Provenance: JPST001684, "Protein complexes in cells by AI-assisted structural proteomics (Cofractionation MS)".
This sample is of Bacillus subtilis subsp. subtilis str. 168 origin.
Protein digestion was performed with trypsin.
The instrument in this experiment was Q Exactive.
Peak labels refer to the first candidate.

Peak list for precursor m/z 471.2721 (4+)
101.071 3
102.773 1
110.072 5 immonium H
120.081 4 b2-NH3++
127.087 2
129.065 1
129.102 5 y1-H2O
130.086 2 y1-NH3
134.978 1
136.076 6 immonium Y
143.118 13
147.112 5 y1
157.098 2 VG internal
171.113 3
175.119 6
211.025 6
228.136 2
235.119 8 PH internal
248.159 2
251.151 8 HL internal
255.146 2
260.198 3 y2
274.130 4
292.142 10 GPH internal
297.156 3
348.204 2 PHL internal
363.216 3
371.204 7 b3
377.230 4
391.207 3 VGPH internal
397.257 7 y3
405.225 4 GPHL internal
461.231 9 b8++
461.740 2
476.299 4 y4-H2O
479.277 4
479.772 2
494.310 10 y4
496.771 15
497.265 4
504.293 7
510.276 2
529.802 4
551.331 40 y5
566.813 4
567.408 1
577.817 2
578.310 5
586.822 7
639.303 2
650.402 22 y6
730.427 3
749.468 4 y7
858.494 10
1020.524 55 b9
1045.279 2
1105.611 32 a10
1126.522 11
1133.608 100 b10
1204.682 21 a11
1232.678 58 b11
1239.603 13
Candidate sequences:
1. RVDYSGRSVIVVGPHLK 99%
Modified residues: none | Formula: C84H140N26O23 | Mass error: +0.4 ppm | From protein: DNA-directed RNA polymerase subunit beta' (rpoC, P37871) | Species: Bacillus subtilis | Precursor neutral mass: 1881.059 Da | Residues whose order the peaks leave open: R1-D3, Y4-S8